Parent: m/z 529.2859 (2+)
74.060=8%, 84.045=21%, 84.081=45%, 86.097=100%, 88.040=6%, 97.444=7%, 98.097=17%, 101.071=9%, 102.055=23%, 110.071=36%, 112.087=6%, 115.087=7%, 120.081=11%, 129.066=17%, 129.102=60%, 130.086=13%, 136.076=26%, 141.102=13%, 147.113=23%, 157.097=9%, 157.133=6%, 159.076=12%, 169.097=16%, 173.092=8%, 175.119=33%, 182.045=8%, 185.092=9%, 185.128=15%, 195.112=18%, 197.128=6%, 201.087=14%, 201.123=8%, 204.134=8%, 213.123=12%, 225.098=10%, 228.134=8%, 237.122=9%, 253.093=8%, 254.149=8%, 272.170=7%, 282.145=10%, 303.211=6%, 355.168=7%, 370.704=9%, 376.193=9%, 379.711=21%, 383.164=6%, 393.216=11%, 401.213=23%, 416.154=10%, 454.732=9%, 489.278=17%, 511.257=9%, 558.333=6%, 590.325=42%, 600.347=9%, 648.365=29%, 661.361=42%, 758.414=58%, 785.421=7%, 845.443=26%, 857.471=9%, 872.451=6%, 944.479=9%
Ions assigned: none made
Call: no reliable match
Observed mass: 1056.557 Da

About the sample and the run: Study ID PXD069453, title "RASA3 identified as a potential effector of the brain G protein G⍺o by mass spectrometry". Taxonomy: Mus musculus. Sample details: material: whole brain lysate immunoprecipitate; treatment: control IgG IP; extract: gel plug in-gel tryptic digest. The peptides result from digestion with trypsin. These are HCD spectra acquired on Q Exactive Plus.